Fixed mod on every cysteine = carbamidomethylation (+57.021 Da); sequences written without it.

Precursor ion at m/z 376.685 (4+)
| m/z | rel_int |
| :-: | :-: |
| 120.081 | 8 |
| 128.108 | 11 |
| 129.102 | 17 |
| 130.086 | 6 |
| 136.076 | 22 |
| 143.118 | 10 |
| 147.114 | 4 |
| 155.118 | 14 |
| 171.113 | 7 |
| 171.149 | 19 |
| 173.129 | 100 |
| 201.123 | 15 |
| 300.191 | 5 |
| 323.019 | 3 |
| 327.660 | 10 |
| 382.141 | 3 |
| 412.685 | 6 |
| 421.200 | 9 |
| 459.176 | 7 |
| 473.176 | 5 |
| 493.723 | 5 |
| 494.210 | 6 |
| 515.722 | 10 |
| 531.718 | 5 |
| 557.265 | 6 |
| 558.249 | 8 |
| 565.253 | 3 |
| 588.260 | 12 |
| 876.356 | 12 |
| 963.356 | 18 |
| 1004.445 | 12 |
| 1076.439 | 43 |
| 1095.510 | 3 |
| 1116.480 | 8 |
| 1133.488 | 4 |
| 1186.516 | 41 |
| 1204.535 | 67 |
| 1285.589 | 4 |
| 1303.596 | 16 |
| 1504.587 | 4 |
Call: no peptide assigned
Observed mass: 1502.711 Da

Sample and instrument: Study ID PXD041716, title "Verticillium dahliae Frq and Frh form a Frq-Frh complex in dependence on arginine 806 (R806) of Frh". The sample was sourced from Verticillium dahliae JR2. Sample details: strain: JR2; material: mycelium; medium: simulated xylem medium; time: 2 days; extract: GFP pull-down eluate. Peptides were produced with trypsin as the protease. Mass spectrometer: Q Exactive HF. Charge deconvolution was applied to those fragments whose charge was readable.